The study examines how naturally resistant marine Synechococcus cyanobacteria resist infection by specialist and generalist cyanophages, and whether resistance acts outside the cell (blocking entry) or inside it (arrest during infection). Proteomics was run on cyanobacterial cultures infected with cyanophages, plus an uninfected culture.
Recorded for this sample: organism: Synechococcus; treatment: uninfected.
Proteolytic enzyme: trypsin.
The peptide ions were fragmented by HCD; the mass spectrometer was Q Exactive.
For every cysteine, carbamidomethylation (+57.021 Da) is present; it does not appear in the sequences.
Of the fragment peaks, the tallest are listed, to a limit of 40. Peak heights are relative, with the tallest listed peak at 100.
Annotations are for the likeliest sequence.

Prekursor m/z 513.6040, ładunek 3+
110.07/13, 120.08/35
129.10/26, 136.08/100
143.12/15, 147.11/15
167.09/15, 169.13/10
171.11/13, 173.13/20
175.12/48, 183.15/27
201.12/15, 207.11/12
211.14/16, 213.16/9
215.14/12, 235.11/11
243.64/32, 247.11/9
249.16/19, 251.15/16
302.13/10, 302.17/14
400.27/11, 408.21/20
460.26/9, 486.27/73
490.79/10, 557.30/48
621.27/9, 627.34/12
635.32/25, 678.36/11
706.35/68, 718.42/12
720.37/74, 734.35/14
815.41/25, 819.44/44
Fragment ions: Imm-H (110.07), Imm-Y (136.08), y1 (175.12), internal LP-CO (183.15), internal YA-CO (207.11), internal LP (211.14), internal YA (235.11), y4 2+ (243.64), b2 (251.15), y4 (486.27), y5 (557.30), b6 (635.32), a7 (678.36), b7 (706.35), y6 (720.37), b8 (819.44)
Putative peptide: HLPTGEALYAPVDR (confidence 0.99)
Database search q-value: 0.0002; Neutral mass: 1537.790 Da